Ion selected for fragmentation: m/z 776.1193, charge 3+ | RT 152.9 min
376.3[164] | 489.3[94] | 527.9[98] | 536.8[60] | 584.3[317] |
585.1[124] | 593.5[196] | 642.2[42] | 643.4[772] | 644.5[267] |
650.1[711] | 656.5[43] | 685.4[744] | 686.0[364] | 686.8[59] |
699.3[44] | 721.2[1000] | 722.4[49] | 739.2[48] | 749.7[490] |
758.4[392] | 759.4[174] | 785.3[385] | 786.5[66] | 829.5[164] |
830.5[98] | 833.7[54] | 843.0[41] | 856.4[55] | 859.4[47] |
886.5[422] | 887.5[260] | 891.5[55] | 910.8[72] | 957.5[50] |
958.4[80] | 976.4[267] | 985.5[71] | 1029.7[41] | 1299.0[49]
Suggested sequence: [TMT6plex]-GNSLALAESLLAAGADPGIK[TMT6plex] 0.99
Modifications: a TMT 6/10/11-plex tag on the N-terminus and a TMT 6/10/11-plex tag on K20
Formula: C97[13C]8H178N24[15N]2O32
Explained intensity: 85%
Cleavages seen: 13 of 19
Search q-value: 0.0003
Organism: Paratrimastix pyriformis
Measured neutral mass: 2325.336 Da
Ions assigned: 376.3: y1, 489.3: y2, 536.8: b9²⁺, 584.3: b10-H2O²⁺ or b4-NH3, 593.5: b10²⁺, 643.4: y4, 644.5: y4 isotope, 650.1: b11²⁺, 685.4: b12²⁺, 721.2: b13²⁺, 749.7: b14²⁺, 758.4: y5, 759.4: y5 isotope, 785.3: b15²⁺, 829.5: y6, 830.5: y6 isotope, 856.4: b7, 886.5: y7, 887.5: y7 isotope, 891.5: b17²⁺, 957.5: y8, 976.4: b19²⁺, 985.5: b8

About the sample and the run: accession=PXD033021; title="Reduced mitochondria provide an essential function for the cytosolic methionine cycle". Origin (species): Paratrimastix pyriformis. Sample conditions: material: cells; tmt channels: differential centrifugation subcellular fractions (LOPIT). The protein sample was treated with trypsin for digestion. Spectra from Orbitrap Fusion, fragmentation method CID. MS2 resolution: low (0.5 m/z tolerance).